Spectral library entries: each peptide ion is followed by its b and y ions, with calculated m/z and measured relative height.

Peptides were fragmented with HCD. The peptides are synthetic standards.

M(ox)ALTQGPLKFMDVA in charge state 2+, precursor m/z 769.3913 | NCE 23
• 675.333[10000] (b(12)++)
• 332.164[4497] (b(3)+)
• 977.512[3149] (y(9)+)
• 219.080[3105] (b(2)+)
• 1206.619[3069] (y(11)+)
• 724.867[2878] (b(13)++)
• 1349.659[2000] (b(12)+)
• 433.212[1650] (b(4)+)
• 561.270[1599] (b(5)+)
• 1234.632[1528] (b(11)+)
• 189.123[1526] (y(2)+)
• 920.491[1450] (y(8)+)
• 552.299[1368] (b(10)++)
• 710.354[1206] (y(6)+)
• 828.428[1142] (b(8)+)
• 1105.571[1050] (y(10)+)
• 618.292[1040] (b(6)+)
• 1103.592[1036] (b(10)+)
• 1319.703[840] (y(12)+)
• 617.820[768] (b(11)++)
• 956.523[747] (b(9)+)
• 304.150[556] (y(3)+)
• 603.813[418] (y(11)++)
• 582.259[410] (y(5)+)
• 435.191[367] (y(4)+)
• 478.765[274] (b(9)++)
• 553.289[255] (y(10)++)
• 660.355[161] (y(12)++)

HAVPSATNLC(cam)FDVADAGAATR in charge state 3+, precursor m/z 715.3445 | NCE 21
• 732.363[10000] (y(8)+)
• 661.326[6235] (y(7)+)
• 706.835[5659] (b(13)++)
• 446.238[5078] (b(9)++)
• 475.262[4531] (y(5)+)
• 308.172[3428] (b(3)+)
• 891.468[3420] (b(9)+)
• 657.301[3303] (b(12)++)
• 946.459[3186] (y(10)+)
• 526.253[3086] (b(10)++)
• 778.384[3040] (b(8)+)
• 1093.527[2715] (y(11)+)
• 546.299[2350] (y(6)+)
• 831.432[2255] (y(9)+)
• 742.354[1877] (b(14)++)
• 1051.499[1656] (b(10)+)
• 563.294[1530] (b(6)+)
• 347.204[1492] (y(3)+)
• 1313.594[1460] (b(12)+)
• 1253.558[1399] (y(12)+)
• 418.241[1298] (y(4)+)
• 627.283[1140] (y(12)++)
• 664.341[1082] (b(7)+)
• 863.896[1033] (b(17)++)
• 599.787[948] (b(11)++)
• 547.267[934] (y(11)++)
• 276.167[871] (y(2)+)
• 835.386[855] (b(16)++)
• 209.103[735] (b(2)+)
• 389.696[709] (b(8)++)
• 799.867[669] (b(15)++)
• 683.825[663] (y(13)++)
• 175.119[632] (y(1)+)
• 1198.567[442] (b(11)+)
• 918.931[439] (y(18)++)
• 791.370[406] (y(15)++)
• 740.846[371] (y(14)++)
• 332.674[241] (b(7)++)

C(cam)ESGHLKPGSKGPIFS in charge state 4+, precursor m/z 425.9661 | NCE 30
• 253.118[10000] (y(2)+)
• 290.081[7490] (b(2)+)
• 684.277[6675] (b(6)+)
• 571.193[6572] (b(5)+)
• 406.690[5845] (b(7)++)
• 591.290[3247] (b(11)++)
• 483.582[2976] (b(14)+++)
• 445.887[2910] (b(13)+++)
• 619.801[2820] (b(12)++)
• 812.372[2478] (b(7)+)
• 106.050[2413] (y(1)+)
• 286.100[2268] (b(5)++)
• 377.113[1888] (b(3)+)
• 724.869[1685] (b(14)++)
• 413.536[1458] (b(12)+++)
• 792.425[609] (y(8)+)
• 889.478[565] (y(9)+)
• 527.243[540] (b(10)++)